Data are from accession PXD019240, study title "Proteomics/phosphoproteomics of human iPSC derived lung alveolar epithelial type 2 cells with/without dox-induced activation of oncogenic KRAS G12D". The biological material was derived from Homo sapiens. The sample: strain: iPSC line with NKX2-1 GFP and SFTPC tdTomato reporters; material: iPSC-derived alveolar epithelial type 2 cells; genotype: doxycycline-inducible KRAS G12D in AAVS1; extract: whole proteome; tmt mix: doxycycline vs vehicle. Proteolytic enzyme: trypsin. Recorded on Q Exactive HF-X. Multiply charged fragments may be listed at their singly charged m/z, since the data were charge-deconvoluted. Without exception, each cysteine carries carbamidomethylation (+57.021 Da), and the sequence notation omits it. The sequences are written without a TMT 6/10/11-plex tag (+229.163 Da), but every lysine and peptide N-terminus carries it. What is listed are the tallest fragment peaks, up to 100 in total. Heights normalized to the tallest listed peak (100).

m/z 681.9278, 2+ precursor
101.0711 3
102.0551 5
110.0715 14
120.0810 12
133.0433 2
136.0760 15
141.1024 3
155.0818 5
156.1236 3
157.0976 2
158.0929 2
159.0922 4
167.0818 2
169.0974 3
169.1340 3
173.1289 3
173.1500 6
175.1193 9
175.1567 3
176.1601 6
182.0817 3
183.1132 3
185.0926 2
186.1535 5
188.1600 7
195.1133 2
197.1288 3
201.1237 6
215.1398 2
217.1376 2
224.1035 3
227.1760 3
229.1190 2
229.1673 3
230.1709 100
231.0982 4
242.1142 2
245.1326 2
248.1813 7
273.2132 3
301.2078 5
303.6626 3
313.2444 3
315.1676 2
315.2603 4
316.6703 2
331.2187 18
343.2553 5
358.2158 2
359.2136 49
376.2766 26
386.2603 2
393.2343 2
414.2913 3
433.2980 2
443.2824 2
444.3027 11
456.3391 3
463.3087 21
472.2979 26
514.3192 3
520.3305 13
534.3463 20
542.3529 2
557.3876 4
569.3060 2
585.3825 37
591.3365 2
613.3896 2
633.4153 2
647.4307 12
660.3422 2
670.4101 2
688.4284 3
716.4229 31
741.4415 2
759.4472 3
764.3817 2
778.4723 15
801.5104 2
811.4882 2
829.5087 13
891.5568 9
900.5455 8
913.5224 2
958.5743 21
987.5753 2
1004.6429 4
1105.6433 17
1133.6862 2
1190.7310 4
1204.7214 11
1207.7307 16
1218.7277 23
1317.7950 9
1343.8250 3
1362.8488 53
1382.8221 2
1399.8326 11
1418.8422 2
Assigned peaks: y1 (376.2766), y2 (463.3087), y3 (534.3463), y4 (647.4307), y5 (778.4723), y6 (891.5568), y7 (1004.6429), b1 (359.2136), b2 (472.2979), b3 (585.3825), b4 (716.4229), b5 (829.5087), b6 (900.5455), b7 (987.5753), a1 (331.2187), a2 (444.3027), a3 (557.3876), a4 (688.4284), a5 (801.5104), precursor (1362.8488), internal ILM (358.2158), immonium E (102.0551), whole tag (230.1709)
ID: EILMIASK 0.99
Calculated mass: 1361.8358 Da
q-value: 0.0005
Taxon: Homo sapiens
Residues whose order the peaks leave open: none